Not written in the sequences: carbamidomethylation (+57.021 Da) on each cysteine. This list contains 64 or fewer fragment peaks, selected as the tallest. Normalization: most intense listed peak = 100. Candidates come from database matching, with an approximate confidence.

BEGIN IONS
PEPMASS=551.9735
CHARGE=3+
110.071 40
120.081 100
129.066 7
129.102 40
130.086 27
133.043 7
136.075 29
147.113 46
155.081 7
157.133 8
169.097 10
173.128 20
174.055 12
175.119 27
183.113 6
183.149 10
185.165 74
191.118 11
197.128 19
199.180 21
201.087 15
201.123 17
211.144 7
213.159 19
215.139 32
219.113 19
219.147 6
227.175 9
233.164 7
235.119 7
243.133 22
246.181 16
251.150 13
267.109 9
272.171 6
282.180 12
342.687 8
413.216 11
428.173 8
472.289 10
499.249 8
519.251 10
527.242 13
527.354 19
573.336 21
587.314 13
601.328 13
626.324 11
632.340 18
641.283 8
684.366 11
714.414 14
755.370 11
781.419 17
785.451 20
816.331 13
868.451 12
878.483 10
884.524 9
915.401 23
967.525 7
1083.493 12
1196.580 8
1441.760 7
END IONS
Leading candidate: VILECEHFVPALVK
Probability correct: 0.90
Chemical formula: C77H124N18O20S | Mass error: +1.6 ppm | Intensity explained: 37% | Backbone bonds with an ion: 4 of 13 | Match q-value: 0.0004 | Measured neutral mass: 1652.899 Da
Annotated peaks: 147.113 -> y1, 246.181 -> y2, 527.354 -> y5, 1441.760 -> y12, 213.159 -> b2, 129.102 -> y1-H2O, 130.086 -> y1-NH3, 185.165 -> a2, 282.180 -> int(PAL), 110.071 -> imm. H, 120.081 -> imm. F, 133.043 -> imm. C(cam)

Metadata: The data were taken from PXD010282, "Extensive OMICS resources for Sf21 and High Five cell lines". Species in the dataset: Spodoptera frugiperda and Trichoplusia ni. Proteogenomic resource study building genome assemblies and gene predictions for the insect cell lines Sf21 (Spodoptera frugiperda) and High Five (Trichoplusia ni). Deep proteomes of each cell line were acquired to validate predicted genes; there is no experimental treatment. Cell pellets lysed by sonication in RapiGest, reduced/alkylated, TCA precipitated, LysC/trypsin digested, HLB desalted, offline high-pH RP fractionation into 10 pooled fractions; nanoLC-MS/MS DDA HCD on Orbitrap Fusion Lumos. Conditions of this sample: strain: Sf21; material: cells; extract: tryptic peptides, high pH reversed-phase prefractionated; method: MaxQuant Andromeda peak list, HCD FTMS. Digestion protease: trypsin. Peaks come from MaxQuant's processed lists, in which most multiply charged fragments are given as 1+.